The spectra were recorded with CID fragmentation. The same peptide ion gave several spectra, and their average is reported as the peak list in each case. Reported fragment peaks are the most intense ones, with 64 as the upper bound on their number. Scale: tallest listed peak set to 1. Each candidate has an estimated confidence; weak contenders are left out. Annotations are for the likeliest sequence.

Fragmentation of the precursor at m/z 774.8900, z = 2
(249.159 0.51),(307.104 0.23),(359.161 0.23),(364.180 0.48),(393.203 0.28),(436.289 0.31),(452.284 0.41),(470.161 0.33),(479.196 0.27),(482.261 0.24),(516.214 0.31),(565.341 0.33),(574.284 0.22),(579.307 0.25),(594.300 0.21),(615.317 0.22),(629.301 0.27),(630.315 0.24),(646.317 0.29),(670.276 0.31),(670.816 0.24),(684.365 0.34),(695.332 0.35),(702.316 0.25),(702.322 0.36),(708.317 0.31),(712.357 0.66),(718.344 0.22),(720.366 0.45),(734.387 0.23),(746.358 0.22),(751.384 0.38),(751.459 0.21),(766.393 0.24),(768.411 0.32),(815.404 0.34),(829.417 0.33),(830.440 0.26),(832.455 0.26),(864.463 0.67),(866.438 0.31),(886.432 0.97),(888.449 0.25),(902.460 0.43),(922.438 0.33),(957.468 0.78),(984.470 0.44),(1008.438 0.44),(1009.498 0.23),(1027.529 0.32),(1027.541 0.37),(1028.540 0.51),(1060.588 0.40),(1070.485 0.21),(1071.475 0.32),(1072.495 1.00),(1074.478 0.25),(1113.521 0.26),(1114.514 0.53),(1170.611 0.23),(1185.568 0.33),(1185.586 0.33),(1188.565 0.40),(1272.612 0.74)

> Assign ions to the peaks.
- y4+, 516.214
- y5+, 629.301
- y7+, 829.417
- y8+, 886.432
- y9+, 957.468
- y10+, 1072.495
- y11+, 1185.586
- y12+, 1272.612
- y13++, 718.344
- b3+, 364.180
- b7+, 720.366
- b11+, 1170.611
- b5-H2O+, 574.284
- b7-H2O+, 702.322
- b9-H2O+, 902.460
- a2+, 249.159

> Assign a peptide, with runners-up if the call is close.
LYSLDAGSIIHSLC[Carbamidomethyl] [confident, 99%]

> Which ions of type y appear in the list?
y4, y5, y7, y8, y9, y10, y11, y12 and y13.